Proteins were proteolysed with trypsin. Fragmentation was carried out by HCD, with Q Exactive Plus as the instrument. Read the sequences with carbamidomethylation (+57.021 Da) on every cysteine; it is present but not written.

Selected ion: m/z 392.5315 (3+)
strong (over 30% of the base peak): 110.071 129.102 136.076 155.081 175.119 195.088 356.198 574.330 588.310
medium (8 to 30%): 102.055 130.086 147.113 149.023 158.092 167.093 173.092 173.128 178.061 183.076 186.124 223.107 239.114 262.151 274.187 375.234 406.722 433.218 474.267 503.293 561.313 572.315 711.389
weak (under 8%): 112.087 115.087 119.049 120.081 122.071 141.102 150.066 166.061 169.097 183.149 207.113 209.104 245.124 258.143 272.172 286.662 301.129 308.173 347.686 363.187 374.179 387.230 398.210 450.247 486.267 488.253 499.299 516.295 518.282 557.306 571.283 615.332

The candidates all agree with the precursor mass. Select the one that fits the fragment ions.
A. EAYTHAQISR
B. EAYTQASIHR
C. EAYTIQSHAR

Result: A, EAYTHAQISR. Matched fragment ions of the b and y series: 9 for A, 5 for B and 5 for C.

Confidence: 0.99
Assignments:
102.055  a1
110.071  immonium H
112.087  immonium R-17
136.076  immonium Y
158.092  y1-17
173.092  a2
175.119  y1
183.076  b2-18
209.104  HA internal
239.114  TH internal
245.124  y2-17
262.151  y2
347.686  y6-17(2+)
356.198  y6(2+)
375.234  y3
398.210  y7-17(2+)
406.722  y7(2+)
450.247  HAQI internal
486.267  y4-17
488.253  y8(2+)
503.293  y4
557.306  y5-17
574.330  y5
711.389  y6